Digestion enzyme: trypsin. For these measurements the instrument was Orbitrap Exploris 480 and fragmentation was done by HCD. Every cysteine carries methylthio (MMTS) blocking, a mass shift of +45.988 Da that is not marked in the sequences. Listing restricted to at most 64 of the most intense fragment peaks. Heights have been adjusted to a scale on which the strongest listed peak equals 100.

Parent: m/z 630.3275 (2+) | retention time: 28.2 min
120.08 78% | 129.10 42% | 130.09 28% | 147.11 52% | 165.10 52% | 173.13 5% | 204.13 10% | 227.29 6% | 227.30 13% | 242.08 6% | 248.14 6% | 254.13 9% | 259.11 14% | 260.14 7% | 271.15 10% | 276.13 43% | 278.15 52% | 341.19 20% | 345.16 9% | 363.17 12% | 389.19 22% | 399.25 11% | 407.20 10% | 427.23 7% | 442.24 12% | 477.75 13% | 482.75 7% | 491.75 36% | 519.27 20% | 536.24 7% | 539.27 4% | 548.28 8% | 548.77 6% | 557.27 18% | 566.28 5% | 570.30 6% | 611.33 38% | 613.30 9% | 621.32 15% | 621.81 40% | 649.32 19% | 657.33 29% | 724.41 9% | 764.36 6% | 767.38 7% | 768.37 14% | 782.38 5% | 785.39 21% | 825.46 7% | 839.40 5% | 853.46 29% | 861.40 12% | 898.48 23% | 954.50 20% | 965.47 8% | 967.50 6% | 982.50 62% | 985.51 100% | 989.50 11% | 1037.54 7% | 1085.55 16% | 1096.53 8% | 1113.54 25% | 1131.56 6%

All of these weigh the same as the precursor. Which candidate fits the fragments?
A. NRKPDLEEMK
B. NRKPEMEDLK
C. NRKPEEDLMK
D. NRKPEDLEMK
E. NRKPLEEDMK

Answer: A
How many b and y ions match? 17 for A, 8 for B, 11 for C, 14 for D and 11 for E.

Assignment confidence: 0.90
Ion assignments:
129.10 → y1-H2O
130.09 → y1-NH3
147.11 → y1
254.13 → b2-NH3
260.14 → y2-H2O
271.15 → b2
278.15 → y2
389.19 → y3-H2O
399.25 → b3
407.20 → y3
427.23 → b7++
482.75 → b8-H2O++
491.75 → b8++
536.24 → y4
557.27 → b9++
611.33 → b5
621.32 → precursor-H2O++
621.81 → precursor-NH3++
649.32 → y5
724.41 → b6
825.46 → a7
853.46 → b7
861.40 → y7
954.50 → a8
965.47 → b8-NH3
982.50 → b8
989.50 → y8
1085.55 → a9
1113.54 → b9